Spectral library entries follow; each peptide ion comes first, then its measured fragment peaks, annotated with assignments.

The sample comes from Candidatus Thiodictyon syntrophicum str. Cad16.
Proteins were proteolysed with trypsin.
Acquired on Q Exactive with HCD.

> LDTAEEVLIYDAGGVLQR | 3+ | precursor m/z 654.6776
120.081 0.07
136.076 0.56 <imm Y>
159.077 0.04
173.129 0.03
175.119 0.16 <y_1>
183.113 0.03
185.165 0.03 <int. VL-CO>
199.181 0.03
201.087 0.07 <int. AE>
201.124 0.12 <a_2>
213.160 0.03 <int. VL>
214.119 0.02 <int. GGV>
229.118 0.11 <b_2>
233.092 0.03
244.092 0.02 <int. DAG>
249.160 0.04 <int. IY-CO>
251.103 0.07 <int. YD-CO>
259.093 0.04 <int. EE>
277.155 0.02 <int. IY>
279.098 0.25 <int. YD>
285.155 0.03 <int. AGGV>
286.151 0.09 <y_2-NH3>
301.114 0.02 <int. DAGG>
302.135 0.02 <int. TAE>
303.177 0.09 <y_2>
312.154 0.03 <b_3-H2O>
330.130 0.03 <int. AEE>
342.203 0.04 <int. EVL>
350.135 0.03 <int. YDA>
358.161 0.03 <int. EEV>
392.182 0.10 <int. IYD>
399.235 0.07 <y_3-NH3>
413.168 0.03
416.262 0.31 <y_3>
417.162 0.04 <int. DTAE>
431.178 0.04 <int. TAEE>
471.246 0.02 <int. EEVL>
512.235 0.02 <b_5-H2O>
515.331 0.09 <y_4>
530.246 0.09 <b_5>
542.283 0.07
546.203 0.03
572.353 0.29 <y_5>
625.318 0.08
629.373 1.00 <y_6>
641.278 0.03 <b_6-H2O>
643.331 0.09
645.275 0.13
659.288 0.09 <b_6>
700.411 0.65 <y_7>
730.357 0.02 <a_7>
740.346 0.11 <b_7-H2O>
756.412 0.03
758.357 0.25 <b_7>
772.372 0.03
815.438 0.55 <y_8>
853.433 0.10 <b_8-H2O>
871.442 0.23 <b_8>
960.486 0.03 <y_9-H2O>
966.515 0.03 <b_9-H2O>
978.502 0.43 <y_9>
984.527 0.06 <b_9>
1091.585 0.08 <y_10>
1204.664 0.03 <y_11>
Assignment confidence: confident, 99%

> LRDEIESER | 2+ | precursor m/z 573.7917
129.102 0.05
157.097 0.05
158.093 0.16 <y_1-NH3>
175.119 1.00 <y_1>
181.061 0.03
199.071 0.05 <int. ES-H2O>
200.103 0.05
203.922 0.04
211.144 0.05
217.082 0.05 <int. ES>
217.314 0.03
245.077 0.04 <int. DE>
253.166 0.58 <b_2-NH3>
269.124 0.07
270.193 0.17 <b_2>
274.886 0.03
287.135 0.06 <y_2-NH3>
288.203 0.15
324.165 0.04
368.192 0.06 <b_3-NH3>
374.167 0.07 <y_3-NH3>
379.143 0.04
384.544 0.04
385.219 0.18 <b_3>
391.193 0.52 <y_3>
396.023 0.05
401.321 0.04
420.438 0.04
451.202 0.05
484.734 0.04
486.267 0.06 <a_4>
497.236 0.08 <b_4-NH3>
500.232 0.05
508.737 0.09 <y_8-NH3 2+>
514.262 0.35 <b_4>
517.250 0.17 <y_8 2+>
520.237 0.07 <y_4>
547.284 0.07
550.905 0.04
556.276 0.06
556.768 0.07
564.787 0.09 <precursor-H2O 2+>
565.282 0.17 <precursor-NH3 2+>
600.459 0.04
627.346 0.09 <b_5>
633.321 0.26 <y_5>
728.394 0.08 <a_6>
744.359 0.05 <y_6-H2O>
756.388 0.42 <b_6>
761.016 0.05
762.362 0.23 <y_6>
791.353 0.24
815.428 0.05 <a_7>
843.421 0.20 <b_7>
859.380 0.06 <y_7-H2O>
860.367 0.04 <y_7-NH3>
877.391 0.88 <y_7>
944.469 0.26 <a_8>
954.449 0.06 <b_8-H2O>
972.462 0.37 <b_8>
990.467 0.20
1016.464 0.16 <y_8-NH3>
1055.462 0.06
1082.236 0.06
Assignment confidence: confident, 99%